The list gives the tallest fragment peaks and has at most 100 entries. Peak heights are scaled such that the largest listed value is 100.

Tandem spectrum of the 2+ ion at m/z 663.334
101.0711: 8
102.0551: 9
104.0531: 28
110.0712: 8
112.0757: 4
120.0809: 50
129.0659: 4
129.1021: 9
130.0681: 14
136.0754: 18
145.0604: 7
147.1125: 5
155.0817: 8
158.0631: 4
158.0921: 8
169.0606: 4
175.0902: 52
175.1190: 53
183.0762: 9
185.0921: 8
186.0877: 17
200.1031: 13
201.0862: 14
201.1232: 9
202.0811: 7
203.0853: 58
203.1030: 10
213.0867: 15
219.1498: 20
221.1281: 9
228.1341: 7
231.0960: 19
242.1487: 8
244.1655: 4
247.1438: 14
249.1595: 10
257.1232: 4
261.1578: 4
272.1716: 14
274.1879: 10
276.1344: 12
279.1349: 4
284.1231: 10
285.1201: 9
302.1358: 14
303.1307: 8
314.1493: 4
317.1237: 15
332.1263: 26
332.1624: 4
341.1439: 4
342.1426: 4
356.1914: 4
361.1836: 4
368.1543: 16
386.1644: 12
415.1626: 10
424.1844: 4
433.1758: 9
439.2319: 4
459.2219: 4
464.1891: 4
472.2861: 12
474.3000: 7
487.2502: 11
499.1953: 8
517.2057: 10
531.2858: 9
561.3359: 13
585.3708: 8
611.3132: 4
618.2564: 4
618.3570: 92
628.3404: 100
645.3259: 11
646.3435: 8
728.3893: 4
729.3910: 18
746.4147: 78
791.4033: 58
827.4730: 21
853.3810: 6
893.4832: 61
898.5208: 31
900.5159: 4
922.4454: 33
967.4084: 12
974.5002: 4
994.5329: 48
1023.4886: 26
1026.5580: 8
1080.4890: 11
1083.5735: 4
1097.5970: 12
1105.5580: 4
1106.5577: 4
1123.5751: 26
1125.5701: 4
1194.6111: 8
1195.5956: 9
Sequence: MAETFQGSTVVR
Confidence: good
Other possibilities: none
PTMs: none; Calculated monoisotopic mass: 1324.6445 Da; Share of listed intensity explained: 53%; From protein: ATP-binding cassette sub-family C member 6 (ABCC6, O95255); Protein positions: 1127-1138; Protein's organism: Homo sapiens; Neutral mass: 1324.653 Da
Interpreted peaks:
y1 175.1190
y2 274.1879
y4 474.3000
y5 561.3359
y6 618.3570
y7 746.4147
y8 893.4832
y9 994.5329
y10 1123.5751
y11 1194.6111
b2 203.0853
b3 332.1263
b4 433.1758
y1-17 158.0921
y7-17 729.3910
y10-18 1105.5580
y10-17 1106.5577
b4-18 415.1626
a2 175.0902
int(GS) 145.0604
int(AE-18) 183.0762
int(QG) 186.0877
int(AE) 201.0862
int(TV) 201.1232
int(ET-28) 203.1030
int(ET-18) 213.0867
int(ET) 231.0960
int(FQ) 276.1344
int(AET-18) 284.1231
int(AET) 302.1358
immonium Q 101.0711
immonium E 102.0551
immonium M 104.0531
immonium F 120.0809

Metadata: This one is from Homo sapiens. These are HCD spectra.